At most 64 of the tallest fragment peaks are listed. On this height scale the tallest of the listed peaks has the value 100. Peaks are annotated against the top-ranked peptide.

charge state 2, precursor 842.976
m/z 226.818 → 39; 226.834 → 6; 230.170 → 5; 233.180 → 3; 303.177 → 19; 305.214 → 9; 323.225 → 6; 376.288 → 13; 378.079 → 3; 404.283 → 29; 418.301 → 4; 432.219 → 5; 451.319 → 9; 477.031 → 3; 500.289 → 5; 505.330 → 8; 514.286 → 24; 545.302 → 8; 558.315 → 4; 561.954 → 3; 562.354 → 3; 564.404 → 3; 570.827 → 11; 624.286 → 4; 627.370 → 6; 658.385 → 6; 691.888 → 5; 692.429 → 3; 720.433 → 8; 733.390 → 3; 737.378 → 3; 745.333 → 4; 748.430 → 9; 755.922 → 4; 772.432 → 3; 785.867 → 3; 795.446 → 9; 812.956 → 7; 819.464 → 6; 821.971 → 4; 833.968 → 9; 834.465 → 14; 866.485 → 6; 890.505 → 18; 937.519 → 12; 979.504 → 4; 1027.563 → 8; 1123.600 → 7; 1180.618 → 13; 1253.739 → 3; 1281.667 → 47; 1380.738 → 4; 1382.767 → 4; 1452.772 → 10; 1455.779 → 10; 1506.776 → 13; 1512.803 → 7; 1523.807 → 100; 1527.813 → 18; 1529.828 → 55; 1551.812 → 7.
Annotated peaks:
ion	m/z
y2+ +QR	303.177
y3+ +E	432.219
y4+ +I	545.302
y5+ +I	658.385
y6+ +H	795.446
y7+ +A	866.485
y8+ +A	937.519
y9+ +W	1123.600
y10+ +G	1180.618
y11+ +T	1281.667
b1+ +[TMTpro]-V	404.283
b2+ +T	505.330
b3+ +G	562.354
b4+ +W	748.430
b5+ +A	819.464
b6+ +A	890.505
b7+ +H	1027.563
b7++	514.286
b8++ +I	570.827
b9+ +I	1253.739
b9++	627.370
b10+ +E	1382.767
b10++	691.888
b11++ +Q	755.922
a1+	376.288
a4+	720.433
p-H2O++	833.968
p-NH3++	834.465
intact tag	305.214
Putative IDs:
1. [TMTpro]-VTGWAAHIIEQR [near certain, 99%]
Modified residues: a TMTpro tag on the N-terminus; Formula: C70[13C]7H122N20[15N]2O20; Calculated monoisotopic mass: 1683.9381 Da; Matched intensity: 48%; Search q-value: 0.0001; Precursor neutral mass: 1683.937 Da; Order taken from the database: none

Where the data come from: Peptides were produced with trypsin as the protease. Acquisition was done on Orbitrap Fusion Lumos.